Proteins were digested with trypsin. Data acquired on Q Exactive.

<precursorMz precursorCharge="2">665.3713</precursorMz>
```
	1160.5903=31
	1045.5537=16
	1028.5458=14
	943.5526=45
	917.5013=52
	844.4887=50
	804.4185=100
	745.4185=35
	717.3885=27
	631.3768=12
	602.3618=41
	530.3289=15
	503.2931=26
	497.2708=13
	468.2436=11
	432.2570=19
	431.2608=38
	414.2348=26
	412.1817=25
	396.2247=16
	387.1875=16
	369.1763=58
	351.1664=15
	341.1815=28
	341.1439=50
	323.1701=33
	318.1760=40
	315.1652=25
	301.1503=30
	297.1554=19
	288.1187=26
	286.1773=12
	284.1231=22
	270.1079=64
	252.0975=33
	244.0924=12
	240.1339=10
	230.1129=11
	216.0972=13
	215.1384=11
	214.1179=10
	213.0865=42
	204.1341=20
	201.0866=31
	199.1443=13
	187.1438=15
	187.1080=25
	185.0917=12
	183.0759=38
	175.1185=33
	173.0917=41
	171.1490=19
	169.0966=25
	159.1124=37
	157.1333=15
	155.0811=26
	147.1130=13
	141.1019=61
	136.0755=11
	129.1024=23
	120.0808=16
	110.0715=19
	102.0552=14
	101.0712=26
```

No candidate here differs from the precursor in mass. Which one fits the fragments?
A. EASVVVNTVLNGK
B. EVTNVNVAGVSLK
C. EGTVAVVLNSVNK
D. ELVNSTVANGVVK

Candidate A. For the b and y ions, the match counts are 12 for A, 1 for B, 4 for C and 1 for D.

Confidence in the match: 99%
Peaks accounted for: 270.1079 = b3-H2O, 369.1763 = b4-H2O, 844.4887 = y8, 943.5526 = y9, 173.0917 = a2, 318.1760 = y3, 183.0759 = b2-H2O, 431.2608 = y4, 745.4185 = y7, 201.0866 = b2, 301.1503 = y3-NH3, 414.2348 = y4-NH3, 288.1187 = b3, 187.1080 = y2-NH3, 315.1652 = internal-VNT, 129.1024 = y1-H2O, 204.1341 = y2, 297.1554 = internal-VNT-H2O, 387.1875 = b4, 530.3289 = y5, 102.0552 = a1, 147.1130 = y1, 286.1773 = internal-SVV, 631.3768 = y6, 468.2436 = b5-H2O